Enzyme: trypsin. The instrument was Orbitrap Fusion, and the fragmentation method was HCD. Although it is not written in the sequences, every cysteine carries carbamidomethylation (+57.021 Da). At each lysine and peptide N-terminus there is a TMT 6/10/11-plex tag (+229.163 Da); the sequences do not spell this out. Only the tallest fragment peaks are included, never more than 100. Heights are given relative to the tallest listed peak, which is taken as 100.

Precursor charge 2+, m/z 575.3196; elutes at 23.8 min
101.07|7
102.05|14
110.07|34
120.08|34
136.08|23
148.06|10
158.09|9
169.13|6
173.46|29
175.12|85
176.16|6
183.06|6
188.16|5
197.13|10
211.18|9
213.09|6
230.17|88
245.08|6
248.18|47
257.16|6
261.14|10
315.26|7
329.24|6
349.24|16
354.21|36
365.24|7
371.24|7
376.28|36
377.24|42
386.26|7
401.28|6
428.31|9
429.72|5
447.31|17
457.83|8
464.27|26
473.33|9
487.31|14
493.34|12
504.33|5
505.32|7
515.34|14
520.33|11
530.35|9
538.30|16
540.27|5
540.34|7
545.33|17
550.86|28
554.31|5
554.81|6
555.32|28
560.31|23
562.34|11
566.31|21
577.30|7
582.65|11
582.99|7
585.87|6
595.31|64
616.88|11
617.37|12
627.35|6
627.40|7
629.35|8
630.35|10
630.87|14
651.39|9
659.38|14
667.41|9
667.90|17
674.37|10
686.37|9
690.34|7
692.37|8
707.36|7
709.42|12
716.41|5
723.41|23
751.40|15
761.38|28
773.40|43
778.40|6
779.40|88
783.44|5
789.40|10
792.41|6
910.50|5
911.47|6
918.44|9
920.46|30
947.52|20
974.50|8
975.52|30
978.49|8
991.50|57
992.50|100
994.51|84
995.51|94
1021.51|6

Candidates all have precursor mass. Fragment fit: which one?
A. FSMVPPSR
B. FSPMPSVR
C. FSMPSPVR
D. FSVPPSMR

C fits best. Matching the b and y ions to the spectrum gives 8 for A, 8 for B, 10 for C and 6 for D.

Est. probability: 99%
Explained peaks:
Imm-F: 120.08
y1-NH3: 158.09
y1: 175.12
whole tag: 230.17
y2-NH3: 257.16
a1: 349.24
y3-NH3: 354.21
y3: 371.24
b1: 377.24
b2: 464.27
y5-NH3: 538.30
y5: 555.32
p-H2O^2: 566.31
b3-H2O: 577.30
b3: 595.31
y6: 686.37
a5: 751.40
b5-H2O: 761.38
y7: 773.40
b5: 779.40
a7: 947.52
b7: 975.52